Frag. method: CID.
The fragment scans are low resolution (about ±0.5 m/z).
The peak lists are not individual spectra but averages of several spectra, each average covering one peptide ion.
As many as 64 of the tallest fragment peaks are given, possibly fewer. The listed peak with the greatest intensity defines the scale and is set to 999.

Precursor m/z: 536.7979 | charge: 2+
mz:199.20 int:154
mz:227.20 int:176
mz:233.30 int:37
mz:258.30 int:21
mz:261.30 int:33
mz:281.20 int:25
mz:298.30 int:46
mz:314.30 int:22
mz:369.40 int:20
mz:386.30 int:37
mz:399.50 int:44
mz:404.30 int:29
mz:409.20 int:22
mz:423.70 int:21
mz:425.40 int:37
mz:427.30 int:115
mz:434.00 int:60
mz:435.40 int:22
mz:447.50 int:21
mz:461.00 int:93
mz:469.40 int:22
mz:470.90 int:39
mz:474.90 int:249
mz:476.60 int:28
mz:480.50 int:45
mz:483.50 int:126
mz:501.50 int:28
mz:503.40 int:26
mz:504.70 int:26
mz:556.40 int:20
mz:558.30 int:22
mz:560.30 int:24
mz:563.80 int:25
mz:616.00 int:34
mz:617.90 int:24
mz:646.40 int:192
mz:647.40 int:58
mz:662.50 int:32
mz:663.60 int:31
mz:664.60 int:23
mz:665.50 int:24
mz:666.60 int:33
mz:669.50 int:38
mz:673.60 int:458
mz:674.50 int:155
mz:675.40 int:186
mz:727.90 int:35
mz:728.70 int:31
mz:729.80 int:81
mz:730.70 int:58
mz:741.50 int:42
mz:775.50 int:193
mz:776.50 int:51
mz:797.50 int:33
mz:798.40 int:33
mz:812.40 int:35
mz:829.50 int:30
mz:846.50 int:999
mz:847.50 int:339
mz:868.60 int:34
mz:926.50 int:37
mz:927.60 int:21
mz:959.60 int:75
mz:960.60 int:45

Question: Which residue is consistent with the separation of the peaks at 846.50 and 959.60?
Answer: The peaks are 113.10 apart, matching leucine or isoleucine (L/I) with residue mass 113.08.

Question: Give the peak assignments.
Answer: y3 +EQK 404.30, y5 +IE 646.40, y6 +E 775.50, y7 +A 846.50, y8 +L 959.60, b2 +IL 227.20, b3 +A 298.30, b4 +E 427.30, b6 +IE 669.50, b8 +EQ 926.50, y3-18 386.30, y7-17 829.50, a2 199.20, y5 iso1 647.40, y6 iso1 776.50, y7 iso1 847.50, b8 iso1 927.60, y8 iso1 960.60

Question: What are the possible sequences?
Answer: ILAEIEEQK
Chance of being right: 0.99

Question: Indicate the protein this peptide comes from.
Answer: GTPase grn1 (grn1, O74791), residues 60 to 68.

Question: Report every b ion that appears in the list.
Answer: b2, b3, b4, b6 and b8.